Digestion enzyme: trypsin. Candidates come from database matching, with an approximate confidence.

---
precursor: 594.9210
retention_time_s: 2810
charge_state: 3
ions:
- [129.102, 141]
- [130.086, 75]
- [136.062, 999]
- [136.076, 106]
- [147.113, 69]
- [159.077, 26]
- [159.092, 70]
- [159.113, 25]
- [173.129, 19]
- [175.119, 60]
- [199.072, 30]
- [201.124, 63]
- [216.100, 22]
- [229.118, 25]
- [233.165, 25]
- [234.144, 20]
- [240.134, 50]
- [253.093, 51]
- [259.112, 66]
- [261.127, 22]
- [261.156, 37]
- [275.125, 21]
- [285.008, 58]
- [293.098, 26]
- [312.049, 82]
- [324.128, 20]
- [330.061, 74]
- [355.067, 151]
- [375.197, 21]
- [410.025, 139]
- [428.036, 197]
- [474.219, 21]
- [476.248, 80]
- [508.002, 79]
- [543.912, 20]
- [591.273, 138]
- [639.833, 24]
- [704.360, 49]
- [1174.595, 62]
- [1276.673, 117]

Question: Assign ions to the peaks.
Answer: y1 +K = 147.113; y2 +N = 261.156; y3 +N = 375.197; y4 +T = 476.248; y5 +D = 591.273; y6 +I = 704.360; b2 +AS = 159.077; y1-H2O = 129.102; y1-NH3 = 130.086; b3-H2O = 240.134; immonium W = 159.092

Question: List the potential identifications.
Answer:
- ASVEDWEDM[+15.9949]IDTNNK - firm

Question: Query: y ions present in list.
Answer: y1, y2, y3, y4, y5 and y6.